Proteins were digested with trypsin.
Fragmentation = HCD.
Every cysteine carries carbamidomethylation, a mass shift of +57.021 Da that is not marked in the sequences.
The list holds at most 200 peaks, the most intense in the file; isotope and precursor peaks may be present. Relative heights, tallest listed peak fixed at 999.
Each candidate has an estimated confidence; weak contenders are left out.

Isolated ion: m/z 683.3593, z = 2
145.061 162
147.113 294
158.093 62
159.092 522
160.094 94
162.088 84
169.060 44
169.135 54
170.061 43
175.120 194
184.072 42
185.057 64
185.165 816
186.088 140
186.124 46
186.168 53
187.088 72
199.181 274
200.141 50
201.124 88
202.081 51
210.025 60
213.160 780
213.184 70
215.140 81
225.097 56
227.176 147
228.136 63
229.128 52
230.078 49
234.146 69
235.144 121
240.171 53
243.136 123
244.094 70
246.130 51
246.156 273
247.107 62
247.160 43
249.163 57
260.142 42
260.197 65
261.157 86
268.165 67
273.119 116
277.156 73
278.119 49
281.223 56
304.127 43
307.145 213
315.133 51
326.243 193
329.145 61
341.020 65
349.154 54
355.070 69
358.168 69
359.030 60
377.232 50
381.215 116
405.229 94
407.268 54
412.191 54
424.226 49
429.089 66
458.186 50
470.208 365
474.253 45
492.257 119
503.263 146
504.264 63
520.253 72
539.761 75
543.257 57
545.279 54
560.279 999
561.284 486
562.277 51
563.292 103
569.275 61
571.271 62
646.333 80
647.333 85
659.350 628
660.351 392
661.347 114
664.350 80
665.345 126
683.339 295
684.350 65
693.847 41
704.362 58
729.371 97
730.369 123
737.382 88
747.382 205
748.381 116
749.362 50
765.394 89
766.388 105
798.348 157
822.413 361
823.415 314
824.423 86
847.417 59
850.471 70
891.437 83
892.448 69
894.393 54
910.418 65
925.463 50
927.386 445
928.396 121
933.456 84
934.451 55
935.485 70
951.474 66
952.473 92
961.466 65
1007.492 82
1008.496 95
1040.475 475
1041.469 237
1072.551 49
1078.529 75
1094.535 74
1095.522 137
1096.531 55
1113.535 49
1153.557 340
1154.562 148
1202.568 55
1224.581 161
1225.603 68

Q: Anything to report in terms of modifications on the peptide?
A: None to report.

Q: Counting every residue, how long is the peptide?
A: The peptide has 11 residues.

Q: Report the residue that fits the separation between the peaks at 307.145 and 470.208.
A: The peaks are 163.063 apart, matching tyrosine (Y) with residue mass 163.063.

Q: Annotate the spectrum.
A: 147.113 is y1, 185.165 is a2, 186.168 is a2 isotope, 213.160 is b2, 307.145 is y2, 326.243 is b3, 329.145 is int DNV, 458.186 is int EDNV, 470.208 is y3, 569.275 is y4, 798.348 is y6, 927.386 is y7, 928.396 is y7 isotope, 1040.475 is y8, 1041.469 is y8 isotope, 1153.557 is y9, 1154.562 is y9 isotope, 1202.568 is b10-NH3

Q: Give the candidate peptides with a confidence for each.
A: VLILEDNVYCK (99%)

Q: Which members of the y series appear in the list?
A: y1, y2, y3, y4, y6, y7, y8 and y9.